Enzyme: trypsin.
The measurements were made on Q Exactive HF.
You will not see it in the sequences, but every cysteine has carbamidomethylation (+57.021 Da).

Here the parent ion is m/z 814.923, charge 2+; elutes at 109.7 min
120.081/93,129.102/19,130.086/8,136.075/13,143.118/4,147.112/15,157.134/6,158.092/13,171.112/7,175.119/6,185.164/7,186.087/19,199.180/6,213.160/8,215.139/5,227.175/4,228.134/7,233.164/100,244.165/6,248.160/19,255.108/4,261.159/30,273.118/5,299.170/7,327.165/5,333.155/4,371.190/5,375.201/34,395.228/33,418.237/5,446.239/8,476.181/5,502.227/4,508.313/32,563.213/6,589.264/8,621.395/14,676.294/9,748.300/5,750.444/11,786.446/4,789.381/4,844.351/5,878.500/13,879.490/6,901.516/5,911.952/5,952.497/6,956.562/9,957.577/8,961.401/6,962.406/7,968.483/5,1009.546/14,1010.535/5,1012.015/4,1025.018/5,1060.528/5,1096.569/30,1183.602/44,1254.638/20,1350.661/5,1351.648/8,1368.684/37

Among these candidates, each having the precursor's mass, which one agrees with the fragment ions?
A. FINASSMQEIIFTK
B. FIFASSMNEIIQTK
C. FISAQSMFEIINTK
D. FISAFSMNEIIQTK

Which one? A, FINASSMQEIIFTK. How many b and y ions does each candidate match? 15 for A, 4 for B, 4 for C and 4 for D.

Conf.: 0.99
Ions assigned: 120.081 (immonium F), 129.102 (y1-H2O+), 130.086 (y1-NH3+), 147.112 (y1+), 158.092 (NA-CO internal), 186.087 (NA internal), 199.180 (II-CO internal), 227.175 (II internal), 228.134 (IN internal), 233.164 (a2+), 248.160 (y2+), 255.108 (NAS-H2O internal), 261.159 (b2+), 273.118 (NAS internal), 299.170 (INA internal), 371.190 (QEI internal), 375.201 (b3+), 395.228 (y3+), 446.239 (b4+), 476.181 (SMQE internal), 508.313 (y4+), 621.395 (y5+), 750.444 (y6+), 878.500 (y7+), 1009.546 (y8+), 1096.569 (y9+), 1183.602 (y10+), 1254.638 (y11+), 1350.661 (y12-H2O+), 1351.648 (y12-NH3+), 1368.684 (y12+)